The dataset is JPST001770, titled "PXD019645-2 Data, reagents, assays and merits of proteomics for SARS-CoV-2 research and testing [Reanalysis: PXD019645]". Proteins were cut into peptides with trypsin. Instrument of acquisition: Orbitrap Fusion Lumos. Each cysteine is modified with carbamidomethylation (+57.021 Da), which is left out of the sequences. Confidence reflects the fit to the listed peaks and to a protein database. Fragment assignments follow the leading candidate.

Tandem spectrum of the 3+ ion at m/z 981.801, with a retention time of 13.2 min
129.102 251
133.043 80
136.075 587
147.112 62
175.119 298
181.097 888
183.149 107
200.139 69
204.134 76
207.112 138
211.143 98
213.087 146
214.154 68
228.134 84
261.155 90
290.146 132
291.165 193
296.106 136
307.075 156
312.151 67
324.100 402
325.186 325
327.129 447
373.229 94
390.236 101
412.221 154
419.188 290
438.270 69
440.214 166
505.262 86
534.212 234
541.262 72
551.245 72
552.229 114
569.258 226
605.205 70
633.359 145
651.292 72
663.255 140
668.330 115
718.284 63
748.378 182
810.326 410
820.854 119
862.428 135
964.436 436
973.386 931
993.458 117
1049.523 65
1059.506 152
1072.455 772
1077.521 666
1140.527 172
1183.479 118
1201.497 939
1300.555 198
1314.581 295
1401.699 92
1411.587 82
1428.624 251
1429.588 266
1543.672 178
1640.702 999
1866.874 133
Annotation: 147.11 -> y(1); 204.13 -> y(2); 291.17 -> y(3); 390.24 -> y(4); 505.26 -> y(5); 633.36 -> y(6); 862.43 -> y(8); 993.46 -> y(9); 1140.53 -> y(10); 1300.56 -> y(11); 1429.59 -> y(12); 1866.87 -> y(16); 373.23 -> b(3); 748.38 -> b(7); 964.44 -> b(9); 1077.52 -> b(10); 1401.70 -> b(13); 129.10 -> y(1)-H2O; 1411.59 -> y(12)-H2O; 1059.51 -> b(10)-H2O; 1049.52 -> a(10); 325.19 -> PLN internal; 438.27 -> LPLN internal; 133.04 -> C(cam) immonium
First choice: KLMSSNSTDLPLNIECFMNDKDVSGK
ID confidence: 0.99
Modified residues: only the fixed ones | Chemical formula: C123H203N33O44S3 | Precursor neutral mass: 2942.381 Da | Residues whose order the peaks leave open: K1-M3, S4-S7, T8-D9, P11-N13, N19-D20